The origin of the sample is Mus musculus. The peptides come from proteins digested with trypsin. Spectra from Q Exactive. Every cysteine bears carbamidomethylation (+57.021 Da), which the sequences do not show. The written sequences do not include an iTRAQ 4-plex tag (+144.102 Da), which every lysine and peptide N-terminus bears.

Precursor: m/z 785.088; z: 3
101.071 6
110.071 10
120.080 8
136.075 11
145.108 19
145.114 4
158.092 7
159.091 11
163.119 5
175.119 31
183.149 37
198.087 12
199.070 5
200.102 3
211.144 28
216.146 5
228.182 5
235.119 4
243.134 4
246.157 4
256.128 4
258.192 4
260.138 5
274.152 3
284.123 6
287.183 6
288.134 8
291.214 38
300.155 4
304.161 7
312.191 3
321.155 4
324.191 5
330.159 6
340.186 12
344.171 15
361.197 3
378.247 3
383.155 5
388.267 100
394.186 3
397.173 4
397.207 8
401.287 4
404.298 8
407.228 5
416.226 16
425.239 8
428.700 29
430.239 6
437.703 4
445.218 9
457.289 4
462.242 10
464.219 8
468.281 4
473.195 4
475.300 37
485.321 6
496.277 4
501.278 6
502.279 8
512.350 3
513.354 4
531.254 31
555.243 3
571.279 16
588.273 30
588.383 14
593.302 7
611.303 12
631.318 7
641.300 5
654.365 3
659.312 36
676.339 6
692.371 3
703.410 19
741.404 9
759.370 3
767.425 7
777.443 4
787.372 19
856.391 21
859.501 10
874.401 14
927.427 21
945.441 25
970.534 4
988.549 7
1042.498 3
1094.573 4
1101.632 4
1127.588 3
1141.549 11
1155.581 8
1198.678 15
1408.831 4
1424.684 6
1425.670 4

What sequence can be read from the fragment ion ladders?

The neutral mass calculated from the precursor m/z 785.088 and charge 3+ is 2352.242 Da.

y series, C-terminal end first, starting from the mass of water plus a proton (19.018):
y1 291.214: +272.196 = K(+144.10)
y2 388.267: +97.053 = P
y3 475.300: +87.033 = S
y4 588.383: +113.083 = L/I
y5 703.410: +115.027 = D
y(n) 859.501: +156.091 = a gap that may be R, or G + V (this step gives no order)
y(n) 988.549: +129.048 = E
y(n) 1101.632: +113.083 = L/I
y(n) 1198.678: +97.046 = P
y(n) 1408.831: +210.153 = a gap that may be L/I + P (this step gives no order)
Gap between the last y ion and the whole peptide (MH+): 944.42 = residues not identified by this step

b-ion ladder, read starting at the N-terminus, from a single proton (1.007):
b1 216.146: +215.139 = A with the terminal +144.10
b2 287.183: +71.037 = A
b3 416.226: +129.043 = E
b4 531.254: +115.028 = possibly D
b5 588.273: +57.019 = G
b6 659.312: +71.039 = A
b7 787.372: +128.060 = Q
b8 874.401: +87.029 = S
b9 945.441: +71.040 = A
b10 1042.498: +97.057 = P
b11 1155.581: +113.083 = L/I

Putting the steps together: AAE{115.028}GAQSAPLPLE{156.091}DLSPK. This is not a full sequence. Any L could be I.

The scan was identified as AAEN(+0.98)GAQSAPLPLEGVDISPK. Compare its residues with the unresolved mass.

115.028: N(+0.98), 115.027 by calculation
156.091: GV, 156.090 by calculation
Total: 2352.242 Da calculated, 2352.242 Da from the precursor.

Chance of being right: 0.99
Interpreted peaks: 291.214 -> y1 +K, 388.267 -> y2 +P, 475.300 -> y3 +S, 588.383 -> y4 +I, 703.410 -> y5 +D, 859.501 -> y7 +GV, 988.549 -> y8 +E, 1101.632 -> y9 +L, 1198.678 -> y10 +P, 1408.831 -> y12 +PL, 216.146 -> b1 +A, 287.183 -> b2 +A, 416.226 -> b3 +E, 531.254 -> b4 +N(+0.98), 588.273 -> b5 +G, 659.312 -> b6 +A, 787.372 -> b7 +Q, 874.401 -> b8 +S, 945.441 -> b9 +A, 1042.498 -> b10 +P, 1155.581 -> b11 +L, 457.289 -> y3-H2O, 970.534 -> y8-H2O, 641.300 -> b6-H2O, 856.391 -> b8-H2O, 927.427 -> b9-H2O, 631.318 -> a6, 1127.588 -> a11, 183.149 -> int PL-CO, 200.102 -> int AQ, 211.144 -> int PL, 243.134 -> int LE, 256.128 -> int SAP, 300.155 -> int LEG, 340.186 -> int PLE, 397.207 -> int PLEG, 496.277 -> int PLEGV, 611.303 -> int PLEGVD, 101.071 -> Imm-Q, 145.108 -> tag ion